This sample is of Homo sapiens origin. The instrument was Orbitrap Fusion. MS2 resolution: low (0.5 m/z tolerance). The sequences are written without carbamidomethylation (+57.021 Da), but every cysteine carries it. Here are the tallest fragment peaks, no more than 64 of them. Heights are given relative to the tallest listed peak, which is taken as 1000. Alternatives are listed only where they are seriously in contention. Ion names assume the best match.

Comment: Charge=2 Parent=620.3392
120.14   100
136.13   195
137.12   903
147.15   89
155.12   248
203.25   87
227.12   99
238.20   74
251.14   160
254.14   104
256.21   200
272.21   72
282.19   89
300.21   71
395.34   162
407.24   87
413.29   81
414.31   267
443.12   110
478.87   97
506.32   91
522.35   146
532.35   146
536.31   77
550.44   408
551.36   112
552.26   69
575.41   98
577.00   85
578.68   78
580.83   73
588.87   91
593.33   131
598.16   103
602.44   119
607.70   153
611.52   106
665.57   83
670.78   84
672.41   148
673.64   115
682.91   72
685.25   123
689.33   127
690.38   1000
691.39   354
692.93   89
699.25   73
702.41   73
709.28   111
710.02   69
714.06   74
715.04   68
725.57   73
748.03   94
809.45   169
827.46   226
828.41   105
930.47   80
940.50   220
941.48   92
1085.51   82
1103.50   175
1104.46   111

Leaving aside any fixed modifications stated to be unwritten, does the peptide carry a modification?
Yes, as follows: a heavy SILAC label on K1 and a heavy SILAC label on K10.

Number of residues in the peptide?
Its length is 10 residues.

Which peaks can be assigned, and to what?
[(136.13, "imm(Y)"), (137.12, "y(1)-H2O"), (155.12, "y(1)"), (238.20, "y(2)-H2O"), (256.21, "y(2)"), (272.21, "a(2)"), (282.19, "b(2)-H2O"), (300.21, "b(2)"), (395.34, "b(3)-H2O"), (413.29, "b(3)"), (414.31, "y(7) 2+"), (506.32, "y(4)"), (522.35, "a(4)"), (532.35, "b(4)-H2O"), (550.44, "b(4)"), (551.36, "b(4) isotope"), (593.33, "y(5)"), (611.52, "prec-H2O 2+"), (672.41, "y(6)-H2O"), (690.38, "y(6)"), (691.39, "y(6) isotope"), (809.45, "y(7)-H2O"), (827.46, "y(7)"), (828.41, "y(7) isotope"), (940.50, "y(8)"), (941.48, "y(8) isotope"), (1085.51, "b(9)"), (1103.50, "y(9)"), (1104.46, "y(9) isotope")]

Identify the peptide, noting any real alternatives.
K[Label:13C(6)15N(2)]YLHPSSYTK[Label:13C(6)15N(2)]
Reliability: 99%

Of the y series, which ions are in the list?
y1, y2, y4, y5, y6, y7, y8 and y9.